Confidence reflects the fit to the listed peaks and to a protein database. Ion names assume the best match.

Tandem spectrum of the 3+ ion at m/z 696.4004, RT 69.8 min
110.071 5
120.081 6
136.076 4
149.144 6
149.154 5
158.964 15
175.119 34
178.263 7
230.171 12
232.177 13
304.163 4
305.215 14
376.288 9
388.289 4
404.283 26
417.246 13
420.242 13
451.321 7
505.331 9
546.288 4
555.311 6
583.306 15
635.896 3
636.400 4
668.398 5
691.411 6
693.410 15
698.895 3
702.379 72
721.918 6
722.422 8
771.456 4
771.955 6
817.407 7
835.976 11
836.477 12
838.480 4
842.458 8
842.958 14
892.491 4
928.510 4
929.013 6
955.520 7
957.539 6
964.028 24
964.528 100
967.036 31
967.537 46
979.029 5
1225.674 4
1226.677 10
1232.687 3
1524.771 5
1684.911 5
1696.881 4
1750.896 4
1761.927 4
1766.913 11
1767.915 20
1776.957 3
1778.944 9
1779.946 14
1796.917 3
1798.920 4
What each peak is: [(175.119, "y1"), (304.163, "y2"), (417.246, "y3"), (546.288, "y4"), (702.379, "y6"), (817.407, "y7"), (698.895, "y9^2+"), (842.458, "y11^2+"), (404.283, "b1"), (505.331, "b2"), (691.411, "b3"), (838.480, "b4"), (635.896, "b5^2+"), (693.410, "b6^2+"), (721.918, "b7^2+"), (771.456, "b8^2+"), (835.976, "b9^2+"), (1232.687, "y8-17"), (376.288, "a1"), (120.081, "imm(F)"), (305.215, "tag ion"), (636.400, "b5^2+ isotope"), (722.422, "b7^2+ isotope"), (771.955, "b8^2+ isotope"), (836.477, "b9^2+ isotope"), (842.958, "y11^2+ isotope")]
Candidate peptides:
1) (tmtpro)-VTWFK(tmtpro)DGVEIER - almost certain, 99%
Modifications: a TMTpro tag on the N-terminus and a TMTpro tag on K5 | Mass error: +4.1 ppm | Share of listed intensity explained: 41% | Bond coverage: 11 of 11 | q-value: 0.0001 | Protein's organism: Mus musculus | Measured neutral mass: 2086.179 Da

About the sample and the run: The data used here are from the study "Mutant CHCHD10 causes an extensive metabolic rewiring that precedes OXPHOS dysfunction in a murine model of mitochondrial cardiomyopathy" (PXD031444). The sample is from Mus musculus. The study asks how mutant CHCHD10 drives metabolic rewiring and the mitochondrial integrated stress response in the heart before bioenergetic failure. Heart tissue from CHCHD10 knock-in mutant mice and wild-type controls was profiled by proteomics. Sample conditions: material: heart. Enzyme: trypsin. Note that the data were acquired on Orbitrap Fusion Lumos with HCD fragmentation.